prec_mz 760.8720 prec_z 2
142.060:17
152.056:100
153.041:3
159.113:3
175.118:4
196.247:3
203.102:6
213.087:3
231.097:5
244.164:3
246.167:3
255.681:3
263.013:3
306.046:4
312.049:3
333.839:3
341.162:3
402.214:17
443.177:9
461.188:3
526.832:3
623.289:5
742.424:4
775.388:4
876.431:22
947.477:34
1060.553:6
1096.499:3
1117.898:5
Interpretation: TEETIATC(+57.02)LQAQR
Assignment confidence: very high
Modifications: carbamidomethylation on C8; Monoisotopic mass: 1519.7301 Da; Precursor error: -0.4 ppm; Matched intensity: 34%; Source protein: Nuclear exosome regulator NRDE2 (nrde-2, G5EG51); Position in protein: 610-622; Organism: Caenorhabditis elegans; Precursor neutral mass: 1519.729 Da; Stretches of unproven order: T1-E2, E3-T4, C8-Q12
Annotated peaks: y1 175.118 | y6 775.388 | y7 876.431 | y8 947.477 | y9 1060.553 | b2 231.097 | b4 461.188 | b2-H2O 213.087 | b4-H2O 443.177 | a2 203.102

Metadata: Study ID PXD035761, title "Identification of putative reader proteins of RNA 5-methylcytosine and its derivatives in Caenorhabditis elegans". The specimen is from Caenorhabditis elegans. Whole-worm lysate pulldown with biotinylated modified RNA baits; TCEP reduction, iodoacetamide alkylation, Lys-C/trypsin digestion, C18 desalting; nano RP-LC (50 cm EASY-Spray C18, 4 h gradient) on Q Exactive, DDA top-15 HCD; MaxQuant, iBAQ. Sample details: material: whole worm lysate, RNA bait pulldown; time: gravid adult; medium: NGM plates with E. coli HB101. Enzyme: trypsin. Acquisition was done on Q Exactive. Note that fragments of known charge are reported as if singly charged.